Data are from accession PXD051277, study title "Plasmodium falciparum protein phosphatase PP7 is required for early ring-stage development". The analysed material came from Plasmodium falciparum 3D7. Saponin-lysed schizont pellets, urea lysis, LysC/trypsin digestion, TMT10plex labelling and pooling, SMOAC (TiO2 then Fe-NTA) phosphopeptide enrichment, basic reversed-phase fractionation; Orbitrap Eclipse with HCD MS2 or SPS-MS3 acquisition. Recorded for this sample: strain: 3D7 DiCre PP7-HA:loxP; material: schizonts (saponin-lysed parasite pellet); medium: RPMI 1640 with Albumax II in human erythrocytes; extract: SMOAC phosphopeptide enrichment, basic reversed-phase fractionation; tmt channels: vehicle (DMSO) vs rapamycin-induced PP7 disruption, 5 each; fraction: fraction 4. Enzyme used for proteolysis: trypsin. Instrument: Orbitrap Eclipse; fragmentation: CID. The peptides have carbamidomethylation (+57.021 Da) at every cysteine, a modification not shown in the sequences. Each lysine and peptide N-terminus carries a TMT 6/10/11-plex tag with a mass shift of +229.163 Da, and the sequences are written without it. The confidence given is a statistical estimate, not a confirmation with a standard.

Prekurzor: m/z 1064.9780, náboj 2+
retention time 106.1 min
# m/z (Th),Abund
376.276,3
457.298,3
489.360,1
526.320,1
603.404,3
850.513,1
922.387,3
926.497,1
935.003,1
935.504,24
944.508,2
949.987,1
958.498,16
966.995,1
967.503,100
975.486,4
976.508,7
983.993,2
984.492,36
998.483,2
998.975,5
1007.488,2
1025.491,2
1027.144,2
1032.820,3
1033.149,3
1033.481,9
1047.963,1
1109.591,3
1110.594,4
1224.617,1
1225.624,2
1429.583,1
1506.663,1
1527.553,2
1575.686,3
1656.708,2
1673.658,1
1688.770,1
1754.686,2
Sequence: NIS[Phospho]NS[Phospho]DMEM[Oxidation]VNLK [weak, 45%]; NIS[Phospho]NS[Phospho]DM[Oxidation]EMVNLK [weak, 45%]
Protein: Protein CINCH (PF3D7_0407800, Q9U0K8); Organism: Plasmodium falciparum; Neutral mass: 2127.941 Da
Fragment matches (top candidate): 376.276 (y(1)); 457.298 (b(2)); 489.360 (y(2)); 526.320 (b(3)-H3PO4); 603.404 (y(3)); 922.387 (b(6)-H3PO4); 1109.591 (y(7)); 1110.594 (y(7) M+1); 1224.617 (y(8))